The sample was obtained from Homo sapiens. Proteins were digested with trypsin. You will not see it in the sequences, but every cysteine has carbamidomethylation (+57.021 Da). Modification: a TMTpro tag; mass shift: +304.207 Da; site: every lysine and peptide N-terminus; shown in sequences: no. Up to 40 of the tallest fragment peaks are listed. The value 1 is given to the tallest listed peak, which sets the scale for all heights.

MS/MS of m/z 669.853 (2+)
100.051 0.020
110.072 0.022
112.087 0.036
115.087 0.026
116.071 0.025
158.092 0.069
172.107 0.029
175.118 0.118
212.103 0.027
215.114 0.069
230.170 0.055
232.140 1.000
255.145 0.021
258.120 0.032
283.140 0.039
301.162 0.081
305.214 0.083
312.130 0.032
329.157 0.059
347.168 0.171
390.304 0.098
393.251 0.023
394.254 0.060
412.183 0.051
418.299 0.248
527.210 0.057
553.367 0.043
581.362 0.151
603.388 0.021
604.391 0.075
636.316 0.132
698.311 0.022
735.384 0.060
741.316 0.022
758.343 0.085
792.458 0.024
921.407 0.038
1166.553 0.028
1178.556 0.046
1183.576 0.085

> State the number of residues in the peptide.
10 residues long.

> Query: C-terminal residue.
It is arginine (R).

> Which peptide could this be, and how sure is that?
LYPGGAEN[+0.9840]GR (very strong, 99%)

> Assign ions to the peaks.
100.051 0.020 unknown
110.072 0.022 unknown
112.087 0.036 Imm-R-NH3
115.087 0.026 unknown
116.071 0.025 unknown
158.092 0.069 y1-NH3
172.107 0.029 unknown
175.118 0.118 y1
212.103 0.027 internal PGG
215.114 0.069 y2-NH3
230.170 0.055 unknown
232.140 1.000 y2
255.145 0.021 unknown
258.120 0.032 unknown
283.140 0.039 internal PGGA
301.162 0.081 unknown
305.214 0.083 tag ion
312.130 0.032 unknown
329.157 0.059 y3-H2O
347.168 0.171 y3
390.304 0.098 a1
393.251 0.023 unknown
394.254 0.060 unknown
412.183 0.051 internal PGGAE
418.299 0.248 b1
527.210 0.057 internal PGGAEN[+0.9840]
553.367 0.043 a2
581.362 0.151 b2
603.388 0.021 unknown
604.391 0.075 unknown
636.316 0.132 unknown
698.311 0.022 unknown
735.384 0.060 unknown
741.316 0.022 y8-NH3
758.343 0.085 y8
792.458 0.024 b5
921.407 0.038 y9
1166.553 0.028 unknown
1178.556 0.046 unknown
1183.576 0.085 unknown

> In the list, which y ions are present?
y1, y2, y3, y8 and y9.